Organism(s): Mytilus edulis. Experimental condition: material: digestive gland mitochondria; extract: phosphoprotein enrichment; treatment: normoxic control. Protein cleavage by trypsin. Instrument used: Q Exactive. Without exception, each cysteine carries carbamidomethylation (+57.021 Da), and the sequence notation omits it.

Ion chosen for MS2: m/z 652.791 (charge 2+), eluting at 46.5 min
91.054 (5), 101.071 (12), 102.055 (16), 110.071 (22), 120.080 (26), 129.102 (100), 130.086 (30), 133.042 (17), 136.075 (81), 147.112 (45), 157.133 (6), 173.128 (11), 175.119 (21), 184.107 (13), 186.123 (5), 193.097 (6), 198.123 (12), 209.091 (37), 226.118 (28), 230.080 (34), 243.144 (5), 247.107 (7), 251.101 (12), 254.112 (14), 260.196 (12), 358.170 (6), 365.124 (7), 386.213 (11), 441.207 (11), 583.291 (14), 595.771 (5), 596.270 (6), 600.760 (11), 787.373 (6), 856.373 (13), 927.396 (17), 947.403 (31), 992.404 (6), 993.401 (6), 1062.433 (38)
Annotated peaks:
120.080,immonium F
129.102,y1-18
130.086,y1-17
133.042,immonium C(cam)
136.075,immonium Y
147.112,y1
226.118,b2-17
243.144,b2
260.196,y2
358.170,b3
365.124,CGF internal
583.291,y4
595.771,y9^2+
596.270,y9^2+ iso1
787.373,y6
947.403,y7
1062.433,y8
ID: NKDCGFCYIK, probability 0.99
PTMs: only the fixed ones
Theoretical neutral mass: 1303.5689 Da
Share of listed intensity explained: 60%
Bond coverage: 7 of 9
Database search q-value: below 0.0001
Source protein: SLC2A13 (MEDL_59135, A0A8S3UP25)
Protein positions: 63-72
Neutral mass: 1303.567 Da
Residues the ladder does not order: G5-F6, C7-Y8